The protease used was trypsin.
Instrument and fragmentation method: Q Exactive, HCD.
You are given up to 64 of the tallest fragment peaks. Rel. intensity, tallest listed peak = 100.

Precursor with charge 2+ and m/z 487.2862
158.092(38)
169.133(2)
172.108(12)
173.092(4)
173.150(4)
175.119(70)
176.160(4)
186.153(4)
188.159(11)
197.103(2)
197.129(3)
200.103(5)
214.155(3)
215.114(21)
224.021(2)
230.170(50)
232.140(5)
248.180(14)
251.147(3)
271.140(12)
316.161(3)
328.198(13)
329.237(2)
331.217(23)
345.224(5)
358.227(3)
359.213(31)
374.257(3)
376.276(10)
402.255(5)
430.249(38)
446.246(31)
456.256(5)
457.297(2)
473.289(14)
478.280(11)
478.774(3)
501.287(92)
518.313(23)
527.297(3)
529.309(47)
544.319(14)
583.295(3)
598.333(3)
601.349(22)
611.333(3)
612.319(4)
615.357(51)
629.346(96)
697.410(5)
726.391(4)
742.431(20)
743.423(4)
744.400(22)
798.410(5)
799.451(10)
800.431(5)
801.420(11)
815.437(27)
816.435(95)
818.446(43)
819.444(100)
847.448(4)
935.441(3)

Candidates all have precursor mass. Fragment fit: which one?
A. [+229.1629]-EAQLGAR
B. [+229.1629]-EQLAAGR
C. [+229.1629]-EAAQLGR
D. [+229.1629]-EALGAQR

Answer: C
b and y ions matched: 6 for A, 6 for B, 11 for C and 6 for D.

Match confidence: confident, 99%
Ions assigned: 158.092 y(1)-NH3; 172.108 int(AQ-CO); 175.119 y(1); 200.103 int(AQ); 215.114 y(2)-NH3; 230.170 cleaved tag; 232.140 y(2); 271.140 int(AAQ); 328.198 y(3)-NH3; 331.217 a(1); 345.224 y(3); 359.213 b(1); 402.255 a(2); 430.249 b(2); 456.256 y(4)-NH3; 478.280 prec-H2O^2; 478.774 prec-NH3^2; 501.287 b(3); 527.297 y(5)-NH3; 544.319 y(5); 598.333 y(6)-NH3; 601.349 a(4); 611.333 b(4)-H2O; 612.319 b(4)-NH3; 615.357 y(6); 629.346 b(4); 742.431 b(5); 799.451 b(6)